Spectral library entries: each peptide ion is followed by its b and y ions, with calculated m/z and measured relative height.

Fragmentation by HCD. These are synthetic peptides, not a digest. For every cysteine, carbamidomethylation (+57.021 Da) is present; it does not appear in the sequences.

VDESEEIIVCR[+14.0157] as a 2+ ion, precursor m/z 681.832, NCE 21
- 189.135 | 10 = y(1)
- 215.103 | 25 = b(2)
- 344.145 | 27 = b(3)
- 349.165 | 47 = y(2)
- 431.177 | 17 = b(4)
- 448.234 | 82 = y(3)
- 560.220 | 22 = b(5)
- 561.318 | 100 = y(4)
- 574.784 | 29 = y(9)++
- 632.298 | 9 = y(10)++
- 674.402 | 62 = y(5)
- 689.262 | 33 = b(6)
- 802.346 | 49 = b(7)
- 803.444 | 59 = y(6)
- 915.431 | 35 = b(8)
- 932.487 | 33 = y(7)
- 1014.499 | 15 = b(9)
- 1019.519 | 42 = y(8)
- 1148.562 | 16 = y(9)
- 1174.530 | 4 = b(10)
- 1263.589 | 7 = y(10)

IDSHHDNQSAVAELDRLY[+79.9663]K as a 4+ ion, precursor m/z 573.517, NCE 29
- 147.113 | 7 = y(1)
- 229.118 | 27 = b(2)
- 390.142 | 5 = y(2)
- 410.173 | 10 = b(7)++
- 444.223 | 17 = y(6)++
- 474.202 | 25 = b(8)++
- 517.718 | 24 = b(9)++
- 544.263 | 54 = y(8)++
- 593.797 | 46 = y(9)++
- 629.316 | 52 = y(10)++
- 659.328 | 25 = y(4)
- 672.832 | 50 = y(11)++
- 688.316 | 44 = y(17)+++
- 726.659 | 100 = y(18)+++
- 793.882 | 9 = y(13)++
- 919.925 | 10 = y(15)++
- 1016.481 | 8 = y(7)
- 1087.518 | 7 = y(8)

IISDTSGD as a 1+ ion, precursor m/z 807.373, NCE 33
- 134.045 | 8 = y(1)
- 191.066 | 20 = y(2)
- 227.175 | 100 = b(2)
- 278.098 | 64 = y(3)
- 314.207 | 20 = b(3)
- 379.146 | 39 = y(4)
- 429.234 | 23 = b(4)
- 494.173 | 7 = y(5)
- 530.282 | 23 = b(5)
- 581.205 | 29 = y(6)
- 617.314 | 4 = b(6)
- 694.289 | 5 = y(7)

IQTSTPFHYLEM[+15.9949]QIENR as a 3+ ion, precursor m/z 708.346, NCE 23
- 242.150 | 37 = b(2)
- 289.162 | 2 = y(2)
- 343.198 | 8 = b(3)
- 403.695 | 1 = y(6)++
- 418.204 | 4 = y(3)
- 531.289 | 3 = y(4)
- 659.327 | 3 = b(11)++
- 674.819 | 2 = y(10)++
- 796.880 | 14 = y(12)++
- 806.383 | 2 = y(6)
- 847.404 | 6 = y(13)++
- 853.416 | 2 = b(14)++
- 890.920 | 16 = y(14)++
- 935.425 | 2 = y(7)
- 941.444 | 100 = y(15)++
- 1005.473 | 4 = y(16)++
- 1048.509 | 2 = y(8)

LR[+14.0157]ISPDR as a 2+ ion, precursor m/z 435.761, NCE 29
- 175.119 | 91 = y(1)
- 284.208 | 6 = b(2)
- 348.706 | 2 = b(6)++
- 379.219 | 3 = y(6)++
- 387.199 | 5 = y(3)
- 397.292 | 2 = b(3)
- 474.231 | 15 = y(4)
- 484.324 | 23 = b(4)
- 587.315 | 47 = y(5)
- 696.404 | 100 = b(6)

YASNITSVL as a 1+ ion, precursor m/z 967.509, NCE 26
- 436.183 | 38 = b(4)
- 549.267 | 100 = b(5)
- 650.314 | 45 = b(6)
- 737.346 | 34 = b(7)
- 836.415 | 61 = b(8)

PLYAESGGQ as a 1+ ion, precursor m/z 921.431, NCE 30
- 147.076 | 10 = y(1)
- 204.098 | 8 = y(2)
- 211.144 | 89 = b(2)
- 261.119 | 9 = y(3)
- 348.151 | 26 = y(4)
- 374.207 | 100 = b(3)
- 445.245 | 64 = b(4)
- 477.194 | 11 = y(5)
- 548.231 | 22 = y(6)
- 574.287 | 64 = b(5)
- 661.319 | 24 = b(6)
- 711.294 | 18 = y(7)
- 718.341 | 10 = b(7)
- 775.362 | 13 = b(8)

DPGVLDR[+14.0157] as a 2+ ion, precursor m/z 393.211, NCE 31
- 189.135 | 40 = y(1)
- 213.087 | 23 = b(2)
- 270.108 | 29 = b(3)
- 304.162 | 17 = y(2)
- 335.698 | 29 = y(6)++
- 369.177 | 3 = b(4)
- 417.246 | 62 = y(3)
- 482.261 | 1 = b(5)
- 516.314 | 24 = y(4)
- 573.336 | 100 = y(5)
- 670.388 | 3 = y(6)

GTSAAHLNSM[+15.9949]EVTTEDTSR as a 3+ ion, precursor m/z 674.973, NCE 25
- 159.076 | 4 = b(2)
- 262.151 | 2 = y(2)
- 354.662 | 4 = y(6)++
- 363.199 | 4 = y(3)
- 405.185 | 7 = y(7)++
- 420.204 | 1 = b(9)++
- 454.720 | 2 = y(8)++
- 478.226 | 12 = y(4)
- 493.722 | 6 = b(10)++
- 525.242 | 2 = b(6)
- 558.243 | 44 = b(11)++
- 592.759 | 2 = y(10)++
- 607.268 | 18 = y(5)
- 607.777 | 15 = b(12)++
- 636.275 | 2 = y(11)++
- 638.326 | 2 = b(7)
- 658.301 | 16 = b(13)++
- 708.316 | 38 = y(6)
- 752.369 | 8 = b(8)
- 773.346 | 6 = b(15)++
- 809.364 | 100 = y(7)
- 818.368 | 2 = y(14)++
- 839.401 | 5 = b(9)
- 853.886 | 3 = y(15)++
- 889.405 | 3 = y(16)++
- 908.432 | 14 = y(8)
- 932.921 | 15 = y(17)++
- 986.436 | 6 = b(10)
- 1037.475 | 9 = y(9)
- 1115.479 | 22 = b(11)
- 1214.547 | 9 = b(12)
- 1315.595 | 1 = b(13)

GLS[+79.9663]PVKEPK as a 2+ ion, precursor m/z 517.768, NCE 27
- 147.113 | 11 = y(1)
- 171.113 | 9 = b(2)
- 244.166 | 100 = y(2)
- 338.111 | 21 = b(3)
- 349.216 | 21 = y(6)++
- 373.208 | 15 = y(3)
- 432.715 | 22 = y(7)++
- 501.303 | 10 = y(4)
- 534.232 | 3 = b(5)
- 600.372 | 4 = y(5)
- 662.327 | 4 = b(6)
- 697.424 | 56 = y(6)
- 791.370 | 26 = b(7)
- 864.423 | 6 = y(7)

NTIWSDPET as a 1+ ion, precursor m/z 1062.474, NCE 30
- 216.098 | 53 = b(2)
- 249.108 | 4 = y(2)
- 329.182 | 72 = b(3)
- 346.161 | 100 = y(3)
- 461.188 | 19 = y(4)
- 515.261 | 28 = b(4)
- 548.220 | 3 = y(5)
- 602.293 | 9 = b(5)
- 734.299 | 11 = y(6)
- 847.383 | 2 = y(7)

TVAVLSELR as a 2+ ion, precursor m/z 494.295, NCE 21
- 175.119 | 1 = y(1)
- 201.123 | 57 = b(2)
- 272.160 | 26 = b(3)
- 288.203 | 3 = y(2)
- 371.229 | 17 = b(4)
- 394.237 | 4 = y(7)++
- 417.246 | 4 = y(3)
- 443.771 | 1 = y(8)++
- 484.313 | 5 = b(5)
- 504.278 | 23 = y(4)
- 617.362 | 40 = y(5)
- 716.430 | 20 = y(6)
- 787.467 | 100 = y(7)